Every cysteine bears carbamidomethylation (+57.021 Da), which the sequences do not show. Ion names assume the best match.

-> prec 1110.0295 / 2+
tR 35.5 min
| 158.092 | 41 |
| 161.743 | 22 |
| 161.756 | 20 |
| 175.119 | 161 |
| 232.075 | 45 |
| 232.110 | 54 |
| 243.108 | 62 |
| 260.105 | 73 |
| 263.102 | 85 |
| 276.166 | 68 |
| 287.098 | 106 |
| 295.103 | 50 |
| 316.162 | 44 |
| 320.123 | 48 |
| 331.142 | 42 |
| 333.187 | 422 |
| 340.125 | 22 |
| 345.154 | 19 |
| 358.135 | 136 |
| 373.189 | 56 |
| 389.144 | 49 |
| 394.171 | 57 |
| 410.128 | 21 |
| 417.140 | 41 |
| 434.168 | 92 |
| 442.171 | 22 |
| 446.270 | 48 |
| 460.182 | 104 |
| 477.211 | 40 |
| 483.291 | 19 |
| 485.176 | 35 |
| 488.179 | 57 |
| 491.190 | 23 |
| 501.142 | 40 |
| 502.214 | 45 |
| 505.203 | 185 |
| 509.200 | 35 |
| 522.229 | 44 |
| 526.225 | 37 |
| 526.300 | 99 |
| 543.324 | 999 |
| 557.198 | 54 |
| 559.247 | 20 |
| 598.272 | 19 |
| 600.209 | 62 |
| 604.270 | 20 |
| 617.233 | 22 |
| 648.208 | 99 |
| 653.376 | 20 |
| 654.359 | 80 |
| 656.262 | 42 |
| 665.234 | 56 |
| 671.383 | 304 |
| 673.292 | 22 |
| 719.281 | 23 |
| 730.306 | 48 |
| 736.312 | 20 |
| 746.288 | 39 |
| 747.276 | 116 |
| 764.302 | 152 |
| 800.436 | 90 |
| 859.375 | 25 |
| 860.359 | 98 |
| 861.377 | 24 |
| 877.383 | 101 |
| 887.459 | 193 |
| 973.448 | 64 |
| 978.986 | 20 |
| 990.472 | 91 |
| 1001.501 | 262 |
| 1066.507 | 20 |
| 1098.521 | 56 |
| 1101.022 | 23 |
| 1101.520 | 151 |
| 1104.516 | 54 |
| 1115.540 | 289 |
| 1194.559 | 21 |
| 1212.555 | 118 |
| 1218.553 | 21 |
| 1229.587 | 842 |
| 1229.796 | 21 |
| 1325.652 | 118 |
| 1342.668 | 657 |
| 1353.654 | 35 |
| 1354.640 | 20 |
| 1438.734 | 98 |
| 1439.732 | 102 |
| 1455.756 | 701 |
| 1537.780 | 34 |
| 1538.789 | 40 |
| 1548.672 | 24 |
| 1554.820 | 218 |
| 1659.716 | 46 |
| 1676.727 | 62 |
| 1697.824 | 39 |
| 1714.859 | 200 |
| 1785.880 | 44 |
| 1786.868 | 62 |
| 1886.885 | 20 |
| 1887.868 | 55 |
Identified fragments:
- y1, 175.119
- y2, 276.166
- y3, 333.187
- y4, 446.270
- y5, 543.324
- y6, 671.383
- y8, 887.459
- y9, 1001.501
- y10, 1115.540
- y11, 1229.587
- y12, 1342.668
- y13, 1455.756
- y14, 1554.820
- y15, 1714.859
- y16, 1785.880
- y18(2+), 978.986
- b2, 263.102
- b3, 320.123
- b4, 434.168
- b5, 505.203
- b6, 665.234
- b7, 764.302
- b8, 877.383
- b9, 990.472
- b10, 1104.516
- b11, 1218.553
- b14, 1548.672
- b15, 1676.727
- b17, 1886.885
- y1-NH3, 158.092
- y3-NH3, 316.162
- y5-NH3, 526.300
- y6-H2O, 653.376
- y6-NH3, 654.359
- y10-NH3, 1098.521
- y11-NH3, 1212.555
- y12-NH3, 1325.652
- y13-NH3, 1438.734
- y14-NH3, 1537.780
- y15-NH3, 1697.824
- b4-NH3, 417.140
- b5-NH3, 488.179
- b6-NH3, 648.208
- b7-H2O, 746.288
- b7-NH3, 747.276
- b8-H2O, 859.375
- b8-NH3, 860.359
- b9-NH3, 973.448
- b15-NH3, 1659.716
- a5, 477.211
- prec-H2O(2+), 1101.022
- prec-NH3(2+), 1101.520
- int(AC), 232.075
- int(CV-CO), 232.110
- int(GNA), 243.108
- int(CV), 260.105
- int(DGN), 287.098
- int(ACV), 331.142
- int(DGNA), 358.135
- int(CVI), 373.189
- y13-NH3 isotope, 1439.732
- y14-NH3 isotope, 1538.789
- y16 isotope, 1786.868
Possible peptides:
1. FDGNACVILNNNSEQPIGTR [50%]
2. FDGNACVLLNNNSEQPIGTR [50%]
Precursor neutral mass: 2218.044 Da

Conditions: Experimental condition: method: data-dependent acquisition. enzyme=trypsin. Fragmentation | HCD.